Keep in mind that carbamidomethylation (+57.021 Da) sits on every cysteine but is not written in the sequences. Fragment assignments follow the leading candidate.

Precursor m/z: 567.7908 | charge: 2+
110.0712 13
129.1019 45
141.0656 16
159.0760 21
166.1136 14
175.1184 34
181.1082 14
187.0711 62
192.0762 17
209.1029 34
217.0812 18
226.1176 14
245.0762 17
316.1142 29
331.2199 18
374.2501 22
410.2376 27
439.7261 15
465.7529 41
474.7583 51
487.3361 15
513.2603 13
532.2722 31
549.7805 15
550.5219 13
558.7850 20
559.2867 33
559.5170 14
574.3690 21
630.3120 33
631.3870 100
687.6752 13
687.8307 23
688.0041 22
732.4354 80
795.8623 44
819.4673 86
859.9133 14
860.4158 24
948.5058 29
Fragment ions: 175.1184 [y1] | 374.2501 [y3] | 487.3361 [y4] | 574.3690 [y5] | 631.3870 [y6] | 732.4354 [y7] | 819.4673 [y8] | 410.2376 [y8^2+] | 948.5058 [y9] | 474.7583 [y9^2+] | 532.2722 [y10^2+] | 187.0711 [b2] | 316.1142 [b3] | 465.7529 [y9-H2O^2+] | 159.0760 [a2] | 558.7850 [precursor-H2O^2+] | 217.0812 [internal-ES] | 245.0762 [internal-DE]
Likeliest peptide: ADESTGSIAKR [99%]
Mods: none
Chemical formula: C45H79N15O19
Calculated mass: 1133.5677 Da
Bonds covered: 9 of 10
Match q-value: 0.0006
Termini: one end was not made by the enzyme
Order not shown by the fragments: A9-K10

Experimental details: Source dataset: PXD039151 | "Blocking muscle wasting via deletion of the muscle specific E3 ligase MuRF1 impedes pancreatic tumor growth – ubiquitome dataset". Species of origin: Mus musculus. Experimental condition: material: tibialis anterior muscle (pooled); extract: diGly (K-ε-GG) ubiquitin remnant peptide enrichment. Digestion protease: trypsin. Precursors were fragmented using HCD; instrument: Orbitrap Fusion Lumos.